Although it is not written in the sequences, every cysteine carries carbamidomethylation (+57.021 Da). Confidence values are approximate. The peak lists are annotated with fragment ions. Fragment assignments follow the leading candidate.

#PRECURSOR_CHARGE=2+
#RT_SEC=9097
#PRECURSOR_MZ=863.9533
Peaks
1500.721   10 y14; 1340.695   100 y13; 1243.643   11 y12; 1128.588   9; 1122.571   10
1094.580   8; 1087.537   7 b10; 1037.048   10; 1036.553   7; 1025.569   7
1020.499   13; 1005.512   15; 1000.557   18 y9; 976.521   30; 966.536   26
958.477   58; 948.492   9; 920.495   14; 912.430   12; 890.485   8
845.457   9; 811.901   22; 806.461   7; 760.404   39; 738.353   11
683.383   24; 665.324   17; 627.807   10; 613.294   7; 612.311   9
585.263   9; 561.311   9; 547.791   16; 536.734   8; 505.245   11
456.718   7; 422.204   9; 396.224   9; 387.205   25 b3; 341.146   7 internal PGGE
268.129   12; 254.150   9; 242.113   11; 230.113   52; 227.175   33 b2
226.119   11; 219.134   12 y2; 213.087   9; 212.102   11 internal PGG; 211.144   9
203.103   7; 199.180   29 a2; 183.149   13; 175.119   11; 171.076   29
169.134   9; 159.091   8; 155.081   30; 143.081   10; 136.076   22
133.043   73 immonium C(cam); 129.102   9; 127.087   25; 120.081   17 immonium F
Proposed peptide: ILCPGGEGFRPNPITV, 80% / none of these, 20%
Precursor neutral mass: 1725.892 Da

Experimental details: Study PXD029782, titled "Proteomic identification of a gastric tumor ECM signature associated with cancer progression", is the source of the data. This sample is of Homo sapiens origin. Experimental condition: material: normal distant gastric mucosa ECM (decellularized); clinical group: gastric adenocarcinoma patient. Digestion: trypsin. Measured on Q Exactive (HCD).